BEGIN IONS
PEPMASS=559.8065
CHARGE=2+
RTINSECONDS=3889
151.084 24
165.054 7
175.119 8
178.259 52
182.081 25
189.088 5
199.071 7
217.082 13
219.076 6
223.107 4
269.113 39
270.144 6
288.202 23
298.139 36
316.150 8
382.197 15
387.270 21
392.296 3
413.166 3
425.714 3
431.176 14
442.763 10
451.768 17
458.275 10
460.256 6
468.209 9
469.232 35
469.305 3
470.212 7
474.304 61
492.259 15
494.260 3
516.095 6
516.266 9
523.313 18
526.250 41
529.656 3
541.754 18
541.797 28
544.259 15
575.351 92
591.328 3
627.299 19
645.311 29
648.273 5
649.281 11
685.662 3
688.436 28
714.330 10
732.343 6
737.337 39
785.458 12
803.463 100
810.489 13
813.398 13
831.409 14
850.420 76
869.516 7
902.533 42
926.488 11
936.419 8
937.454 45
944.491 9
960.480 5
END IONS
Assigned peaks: {"175.119": "y1 +R", "288.202": "y2 +L", "387.270": "y3 +V", "474.304": "y4 +S", "575.351": "y5 +T", "688.436": "y6 +L", "803.463": "y7 +D", "902.533": "y8 +V", "451.768": "y8++", "217.082": "b2 +DT", "316.150": "b3 +V", "431.176": "b4 +D", "544.259": "b5 +L", "645.311": "b6 +T", "732.343": "b7 +S", "831.409": "b8 +V", "944.491": "b9 +L", "785.458": "y7-H2O", "442.763": "y8-H2O++", "199.071": "b2-H2O", "298.139": "b3-H2O", "413.166": "b4-H2O", "526.250": "b5-H2O", "627.299": "b6-H2O", "714.330": "b7-H2O", "813.398": "b8-H2O", "926.488": "b9-H2O", "189.088": "a2", "516.266": "a5"}
Call: DTVDLTSVLR, 0.99
Modified residues: none; Elemental formula: C47H83N13O18; Mass error: +0.5 ppm; Organism: Homo sapiens; Neutral mass: 1117.598 Da; Order not shown by the fragments: D1-T2

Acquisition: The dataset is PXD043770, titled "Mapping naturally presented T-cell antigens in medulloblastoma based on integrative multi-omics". Taxonomy: Homo sapiens. Immunopeptidomics atlas of medulloblastoma: HLA class I and class II peptides were immunoprecipitated from tumors of patients and sequenced by LC-MS/MS to find tumor-associated antigens, compared against a benign immunopeptidome database and integrated with transcriptomic and epigenetic data. Each tumor gives HLA class I and, for some, class II eluates, often with repeated injections. No protease digestion was performed before the peptides were measured. Mass spectrometer: Orbitrap Fusion Lumos. Fragmentation method: CID.